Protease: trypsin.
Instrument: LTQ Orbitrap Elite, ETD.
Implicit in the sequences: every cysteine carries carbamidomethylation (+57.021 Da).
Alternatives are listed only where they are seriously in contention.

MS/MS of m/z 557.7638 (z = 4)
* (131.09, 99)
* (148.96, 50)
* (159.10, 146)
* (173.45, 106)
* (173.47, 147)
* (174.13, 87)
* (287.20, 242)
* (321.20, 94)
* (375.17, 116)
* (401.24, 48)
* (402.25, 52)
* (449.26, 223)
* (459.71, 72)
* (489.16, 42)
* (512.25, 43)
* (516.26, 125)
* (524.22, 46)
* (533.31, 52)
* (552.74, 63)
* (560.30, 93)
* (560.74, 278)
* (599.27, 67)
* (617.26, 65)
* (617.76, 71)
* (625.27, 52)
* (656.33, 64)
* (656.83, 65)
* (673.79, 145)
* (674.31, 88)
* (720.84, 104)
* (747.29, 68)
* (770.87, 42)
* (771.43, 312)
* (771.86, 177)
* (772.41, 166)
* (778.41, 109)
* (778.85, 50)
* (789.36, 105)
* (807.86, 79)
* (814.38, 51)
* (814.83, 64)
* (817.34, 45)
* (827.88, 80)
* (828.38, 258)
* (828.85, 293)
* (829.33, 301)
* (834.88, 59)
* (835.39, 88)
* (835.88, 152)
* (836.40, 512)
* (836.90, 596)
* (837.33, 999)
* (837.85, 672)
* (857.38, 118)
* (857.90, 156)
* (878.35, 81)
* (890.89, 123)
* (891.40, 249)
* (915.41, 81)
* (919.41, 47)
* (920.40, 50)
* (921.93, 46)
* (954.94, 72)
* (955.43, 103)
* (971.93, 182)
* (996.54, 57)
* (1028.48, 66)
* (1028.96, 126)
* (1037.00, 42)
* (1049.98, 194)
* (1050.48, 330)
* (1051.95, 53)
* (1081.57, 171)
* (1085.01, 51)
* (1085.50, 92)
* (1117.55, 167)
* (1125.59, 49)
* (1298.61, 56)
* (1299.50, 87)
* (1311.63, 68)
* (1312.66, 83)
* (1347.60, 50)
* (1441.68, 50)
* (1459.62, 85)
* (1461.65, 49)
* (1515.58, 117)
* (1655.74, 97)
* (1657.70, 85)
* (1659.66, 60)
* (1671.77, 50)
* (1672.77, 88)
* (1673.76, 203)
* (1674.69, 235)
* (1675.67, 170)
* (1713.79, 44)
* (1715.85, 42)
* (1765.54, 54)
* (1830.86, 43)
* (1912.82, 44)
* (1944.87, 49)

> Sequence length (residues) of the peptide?
20 residues long.

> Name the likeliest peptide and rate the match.
  RFQQPPQPEGEEDASDGGRK (0.99)

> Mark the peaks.
131.09 [z1]; 174.13 [c1]; 287.20 [z2]; 321.20 [c2]; 401.24 [z4]; 402.25 [z4+1]; 449.26 [c3]; 459.71 [z9^2+]; 516.26 [z5]; 524.22 [z10^2+]; 552.74 [z11^2+]; 617.26 [z12^2+]; 617.76 [z12^2+ M+1]; 656.33 [c11^2+]; 656.83 [c11^2+ M+1]; 720.84 [c12^2+]; 771.43 [c6]; 789.36 [z8]; 857.38 [c15^2+]; 890.89 [z17^2+]; 891.40 [z17^2+ M+1]; 919.41 [z9+1]; 954.94 [z18^2+]; 971.93 [c18^2+]; 996.54 [c8]; 1028.48 [z19^2+]; 1049.98 [c19^2+]; 1050.48 [c19^2+ M+1]; 1125.59 [c9]; 1311.63 [c11]; 1459.62 [z14+1]; 1713.79 [c15]